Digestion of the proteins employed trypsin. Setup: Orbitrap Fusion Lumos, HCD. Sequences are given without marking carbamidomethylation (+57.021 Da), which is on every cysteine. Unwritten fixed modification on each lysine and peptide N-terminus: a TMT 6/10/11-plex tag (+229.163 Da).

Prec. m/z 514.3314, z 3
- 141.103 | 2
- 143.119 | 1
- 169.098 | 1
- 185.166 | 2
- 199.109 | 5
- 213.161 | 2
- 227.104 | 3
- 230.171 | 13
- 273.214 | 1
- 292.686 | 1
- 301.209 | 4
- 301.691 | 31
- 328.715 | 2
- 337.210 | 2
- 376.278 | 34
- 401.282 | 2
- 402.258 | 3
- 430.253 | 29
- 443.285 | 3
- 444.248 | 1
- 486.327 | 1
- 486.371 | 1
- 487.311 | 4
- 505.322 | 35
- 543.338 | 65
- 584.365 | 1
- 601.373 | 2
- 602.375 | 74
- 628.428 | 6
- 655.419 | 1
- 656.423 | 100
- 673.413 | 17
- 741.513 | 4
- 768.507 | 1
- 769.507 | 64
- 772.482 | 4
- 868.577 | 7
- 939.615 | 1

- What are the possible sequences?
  {"AEIILVAPEK": 0.99}

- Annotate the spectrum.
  [(141.103, "int AP-CO"), (169.098, "int AP"), (185.166, "int LV-CO"), (199.109, "int PE-CO"), (213.161, "int LV"), (227.104, "int PE"), (230.171, "intact tag"), (273.214, "a1"), (292.686, "y3-H2O 2+"), (301.209, "b1"), (301.691, "y3 2+"), (337.210, "y4 2+"), (376.278, "y1"), (402.258, "a2"), (430.253, "b2"), (443.285, "y6 2+"), (487.311, "y2-H2O"), (505.322, "y2"), (543.338, "b3"), (584.365, "y3-H2O"), (602.375, "y3"), (628.428, "a4"), (656.423, "b4"), (673.413, "y4"), (741.513, "a5"), (769.507, "b5"), (772.482, "y5"), (868.577, "b6"), (939.615, "b7")]

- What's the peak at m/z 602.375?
  mz=602.375; ion=y3; description=the last 3 residues (PEK), charge 1+